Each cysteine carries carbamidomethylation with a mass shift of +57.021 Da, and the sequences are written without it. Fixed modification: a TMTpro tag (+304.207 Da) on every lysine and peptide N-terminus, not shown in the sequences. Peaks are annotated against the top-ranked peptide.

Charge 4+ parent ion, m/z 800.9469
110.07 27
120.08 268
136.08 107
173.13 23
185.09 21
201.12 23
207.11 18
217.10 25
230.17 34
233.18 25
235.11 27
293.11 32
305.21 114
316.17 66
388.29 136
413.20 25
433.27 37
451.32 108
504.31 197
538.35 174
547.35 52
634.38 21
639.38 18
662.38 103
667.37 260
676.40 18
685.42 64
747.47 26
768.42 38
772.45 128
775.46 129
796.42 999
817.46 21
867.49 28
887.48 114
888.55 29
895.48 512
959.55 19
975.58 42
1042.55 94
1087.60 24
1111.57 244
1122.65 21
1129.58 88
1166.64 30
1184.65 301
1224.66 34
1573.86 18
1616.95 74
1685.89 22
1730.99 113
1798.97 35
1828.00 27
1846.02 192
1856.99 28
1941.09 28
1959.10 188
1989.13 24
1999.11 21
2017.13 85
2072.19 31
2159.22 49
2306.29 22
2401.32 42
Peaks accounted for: y1 +K 451.32; y2 +S 538.35; y3 +F 685.42; y4 +S 772.45; y5 +D 887.48; y7 +SI 1087.60; y8 +P 1184.65; y9 +K 1616.95; y10 +N 1730.99; y11 +D 1846.02; y12 +I 1959.10; y13 +I 2072.19; y14 +S 2159.22; y15 +F 2306.29; b2 +GA 433.27; b3 +A 504.31; b4 +Y 667.37; b5 +E 796.42; b6 +V 895.48; b7 +F 1042.55; b8 +S 1129.58; b13 2017.13; y8-H2O 1166.64; y11-H2O 1828.00; y12-H2O 1941.09; b8-H2O 1111.57; b9-H2O 1224.66; b13-H2O 1999.11; a4 639.38; a5 768.42; a6 867.49; a13 1989.13; int SI-CO 173.13; int PS 185.09; int SI 201.12; int AY-CO 207.11; int AY 235.11; int YE 293.11; int PSID 413.20; int NK 547.35; int DNK 662.38; int IDNK 775.46; F immonium 120.08; Y immonium 136.08; cleaved tag 305.21
Putative peptide: GAAYEVFSIIDNKPSIDSFSK 99%
Calculated mass: 3199.7587 Da
Precursor mass error: -0.1 ppm
Explained intensity: 89%
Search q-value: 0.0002
Stretches of unproven order: G1-A2, S15-I16

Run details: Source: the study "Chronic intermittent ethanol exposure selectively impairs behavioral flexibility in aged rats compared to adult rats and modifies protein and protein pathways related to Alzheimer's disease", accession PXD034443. Organism of origin: Rattus norvegicus. Sample details: material: hippocampus; time: aged (70 weeks old at start); tmt mix: ethanol gavage and water gavage rats; fraction: 11. Proteins were cut into peptides with trypsin. The experiment used Q Exactive HF as its mass spectrometer.